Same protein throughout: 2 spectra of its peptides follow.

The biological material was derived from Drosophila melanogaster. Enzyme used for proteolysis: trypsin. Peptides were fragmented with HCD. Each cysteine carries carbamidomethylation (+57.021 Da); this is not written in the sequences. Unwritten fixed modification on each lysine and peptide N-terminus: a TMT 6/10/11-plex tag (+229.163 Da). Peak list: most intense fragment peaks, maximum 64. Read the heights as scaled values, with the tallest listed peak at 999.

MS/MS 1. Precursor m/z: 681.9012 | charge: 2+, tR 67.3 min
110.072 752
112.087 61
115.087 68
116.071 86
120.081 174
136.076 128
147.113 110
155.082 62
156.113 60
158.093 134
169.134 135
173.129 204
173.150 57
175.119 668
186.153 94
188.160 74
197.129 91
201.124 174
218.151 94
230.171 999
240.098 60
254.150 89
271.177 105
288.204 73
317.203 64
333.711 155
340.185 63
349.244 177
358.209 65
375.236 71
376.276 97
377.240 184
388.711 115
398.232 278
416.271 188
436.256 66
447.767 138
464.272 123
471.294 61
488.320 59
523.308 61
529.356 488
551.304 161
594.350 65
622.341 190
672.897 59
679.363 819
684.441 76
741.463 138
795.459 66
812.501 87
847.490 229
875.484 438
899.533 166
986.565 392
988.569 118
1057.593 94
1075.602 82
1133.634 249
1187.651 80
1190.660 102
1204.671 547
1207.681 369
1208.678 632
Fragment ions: 112.087 is immonium R-NH3 | 120.081 is immonium F | 155.082 is internal GP | 158.093 is y(1)-NH3+ | 169.134 is internal PV-CO | 173.129 is internal LS-CO | 175.119 is y(1)+ | 197.129 is internal PV | 201.124 is internal LS | 230.171 is cleaved tag | 254.150 is internal GPV | 271.177 is y(2)-NH3+ | 288.204 is y(2)+ | 349.244 is a(1)+ | 358.209 is y(3)-NH3+ | 375.236 is y(3)+ | 377.240 is b(1)+ | 464.272 is b(2)+ | 471.294 is y(4)-NH3+ | 488.320 is y(4)+ | 523.308 is a(3)+ | 551.304 is b(3)+ | 594.350 is a(4)+ | 622.341 is b(4)+ | 672.897 is p-H2O++ | 679.363 is b(5)+ | 684.441 is y(6)+ | 741.463 is y(7)+ | 812.501 is y(8)+ | 847.490 is a(7)+ | 875.484 is b(7)+ | 899.533 is y(9)+ | 986.565 is y(10)+ | 988.569 is b(8)+ | 1057.593 is b(9)-H2O+ | 1075.602 is b(9)+
Peptide call: FSSAGPVLSIR
Reliability: firm

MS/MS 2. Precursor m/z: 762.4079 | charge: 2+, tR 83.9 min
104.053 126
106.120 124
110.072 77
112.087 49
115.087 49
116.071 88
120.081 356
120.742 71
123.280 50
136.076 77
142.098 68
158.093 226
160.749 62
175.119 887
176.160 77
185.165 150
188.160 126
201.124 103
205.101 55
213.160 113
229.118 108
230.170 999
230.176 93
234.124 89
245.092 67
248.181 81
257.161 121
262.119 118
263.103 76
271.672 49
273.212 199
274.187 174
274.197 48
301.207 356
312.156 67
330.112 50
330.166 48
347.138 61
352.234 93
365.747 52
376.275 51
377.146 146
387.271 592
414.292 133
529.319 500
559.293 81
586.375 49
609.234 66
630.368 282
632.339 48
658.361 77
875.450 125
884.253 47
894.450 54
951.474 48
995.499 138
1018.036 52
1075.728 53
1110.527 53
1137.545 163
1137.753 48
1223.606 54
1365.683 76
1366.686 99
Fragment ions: 104.053 is immonium M | 112.087 is immonium R-NH3 | 120.081 is immonium F | 158.093 is y(1)-NH3+ | 175.119 is y(1)+ | 185.165 is internal LV-CO | 201.124 is internal LD-CO | 213.160 is internal LV | 229.118 is internal LD | 230.170 is cleaved tag | 234.124 is internal NF-CO | 257.161 is y(2)-NH3+ | 262.119 is internal NF | 263.103 is internal FD | 273.212 is a(1)+ | 274.187 is y(2)+ | 301.207 is b(1)+ | 312.156 is internal LDT-H2O | 330.166 is internal LDT | 347.138 is internal TMN | 377.146 is internal NFD | 387.271 is y(3)+ | 414.292 is b(2)+ | 529.319 is b(3)+ | 630.368 is b(4)+ | 632.339 is y(5)-NH3+ | 875.450 is b(6)+ | 894.450 is y(7)+ | 995.499 is y(8)+ | 1110.527 is y(9)+ | 1137.545 is b(8)+ | 1223.606 is y(10)+
Peptide call: ALDTMNFDLVR
Reliability: firm

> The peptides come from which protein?
Polyadenylate-binding protein (pAbp, P21187).

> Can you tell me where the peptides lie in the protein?
FSSAGPVLSIR (22-32), ALDTMNFDLVR (59-69).

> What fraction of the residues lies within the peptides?
3% of the protein: 22 of 634 residues.